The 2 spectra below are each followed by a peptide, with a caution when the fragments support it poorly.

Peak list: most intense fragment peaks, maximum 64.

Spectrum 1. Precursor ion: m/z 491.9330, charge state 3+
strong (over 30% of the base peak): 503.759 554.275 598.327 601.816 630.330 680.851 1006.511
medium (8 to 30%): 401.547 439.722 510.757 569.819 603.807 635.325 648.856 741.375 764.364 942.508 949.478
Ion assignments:
ion	m/z
y5	635.325
y6 +E	764.364
y7 +K(cam)	949.478
y8 +G	1006.511
y8^2+	503.759
y10^2+ +PV	601.816
y10^3+	401.547
y11^2+ +G	630.330
y12^2+ +T	680.851
y8-64	942.508
y10-64^2+	569.819
y11-64^2+	598.327
y12-64^2+	648.856
Peptide matches: {"ITGPVGK(cam)EMLM(ox)PK": 0.45, "ITGPVGK(cam)EM(ox)LMPK": 0.15, "LTGPVGK(cam)EM(ox)LMPK": 0.15, "anything else": 0.25}

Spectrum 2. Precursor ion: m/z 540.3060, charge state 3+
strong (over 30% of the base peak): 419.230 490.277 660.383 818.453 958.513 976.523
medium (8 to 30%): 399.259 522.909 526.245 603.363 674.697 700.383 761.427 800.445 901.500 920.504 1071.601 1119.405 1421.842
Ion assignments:
ion	m/z
y4	490.277
y5 +I	603.363
y6 +G	660.383
y7 +T	761.427
y8 +G	818.453
y10 +GT	976.523
b4	399.259
y8-18	800.445
y10-18	958.513
y11-18	1071.601
Peptide matches: {"ATIIMLGTGTGIAPFR": 0.90}
Modifications: none | Mass error: +3.0 ppm | Intensity explained: 70% | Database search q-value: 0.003

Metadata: Sample source (organism): Arabidopsis thaliana. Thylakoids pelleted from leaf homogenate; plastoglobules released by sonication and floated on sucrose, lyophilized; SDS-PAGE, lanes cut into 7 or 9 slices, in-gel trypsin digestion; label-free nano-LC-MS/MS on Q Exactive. Cleavage enzyme: trypsin. Spectrometer: Q Exactive.